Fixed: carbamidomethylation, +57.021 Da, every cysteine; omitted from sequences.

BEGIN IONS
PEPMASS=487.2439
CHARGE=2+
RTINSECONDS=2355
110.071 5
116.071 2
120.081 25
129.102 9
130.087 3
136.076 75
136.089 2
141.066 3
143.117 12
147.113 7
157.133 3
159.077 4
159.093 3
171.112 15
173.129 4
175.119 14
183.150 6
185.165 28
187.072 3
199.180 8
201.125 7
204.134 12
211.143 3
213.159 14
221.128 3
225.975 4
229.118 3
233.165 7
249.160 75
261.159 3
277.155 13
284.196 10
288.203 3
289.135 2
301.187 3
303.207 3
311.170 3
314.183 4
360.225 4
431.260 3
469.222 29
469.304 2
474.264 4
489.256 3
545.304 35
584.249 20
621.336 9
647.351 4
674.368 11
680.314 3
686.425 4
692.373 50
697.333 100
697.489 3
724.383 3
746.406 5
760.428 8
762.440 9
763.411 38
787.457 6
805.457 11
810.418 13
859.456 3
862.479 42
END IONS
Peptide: YILDYMR
Conf.: 98%
Close rivals: none
Elemental formula: C45H68N10O12S; Monoisotopic mass: 972.4739 Da; Explained intensity: 42%; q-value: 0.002; Taxon: Scophthalmus maximus; Order not shown by the fragments: Y5-M6
Annotated peaks: imm Y at 136.076, y1 at 175.119, int. LD-28 at 201.125, int. LD at 229.118, a2 at 249.160, b2 at 277.155, y2-17 at 289.135, y3 at 469.222, y4 at 584.249, y5 at 697.333, y6 at 810.418

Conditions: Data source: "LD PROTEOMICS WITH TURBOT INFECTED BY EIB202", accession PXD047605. This one is from Scophthalmus maximus. Conditions of this sample: material: liver lipid droplets; time: 48 hours post-injection; treatment: PBS injection (control). The sample was digested using trypsin. Fragmentation: HCD; instrument: Q Exactive HF.